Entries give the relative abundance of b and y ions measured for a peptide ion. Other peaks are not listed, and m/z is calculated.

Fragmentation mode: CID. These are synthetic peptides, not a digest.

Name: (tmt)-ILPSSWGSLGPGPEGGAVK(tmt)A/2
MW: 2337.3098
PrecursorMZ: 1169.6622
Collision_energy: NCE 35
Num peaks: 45
343.254 12 b1
447.313 18 y2
456.338 39 b2
546.381 12 y3
553.391 2 b3
556.319 2 y10²⁺
584.830 2 y11²⁺
617.418 6 y4
640.423 7 b4
641.372 2 y12²⁺
674.440 7 y5
713.399 2 y14²⁺
727.455 15 b5
731.461 38 y6
806.438 3 y15²⁺
849.954 3 y16²⁺
860.504 5 y7
893.470 2 y17²⁺
913.534 20 b6
941.997 20 y18²⁺
957.557 28 y8
970.556 18 b7
998.539 50 y19²⁺
1014.578 31 y9
1057.588 42 b8
1111.631 88 y10
1125.138 80 b19²⁺
1170.672 7 b9
1227.693 50 b10
1281.736 23 y12
1324.746 2 b11
1368.768 16 y13
1381.768 16 b12
1425.790 47 y14
1478.820 1 b13
1607.863 28 b14
1611.869 19 y15
1664.885 6 b15
1698.901 12 y16
1721.906 5 b16
1785.933 6 y17
1792.943 10 b17
1882.986 100 y18
1892.011 20 b18
1996.070 35 y19

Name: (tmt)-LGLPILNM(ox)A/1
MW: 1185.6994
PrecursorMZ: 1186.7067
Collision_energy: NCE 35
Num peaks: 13
343.254 4 b1
351.133 2 y3
400.276 19 b2
464.217 6 y4
513.360 91 b3
610.413 38 b4
674.354 74 y6
723.497 94 b5
787.438 6 y7
836.581 100 b6
844.460 12 y8
950.624 85 b7
1097.659 66 b8

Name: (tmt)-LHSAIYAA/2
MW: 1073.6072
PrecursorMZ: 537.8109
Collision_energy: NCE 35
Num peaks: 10
319.695 7 b4²⁺
324.155 5 y3
376.237 35 b5²⁺
437.239 1 y4
457.768 87 b6²⁺
480.313 3 b2
493.287 100 b7²⁺
638.382 7 b4
751.466 22 b5
914.530 2 b6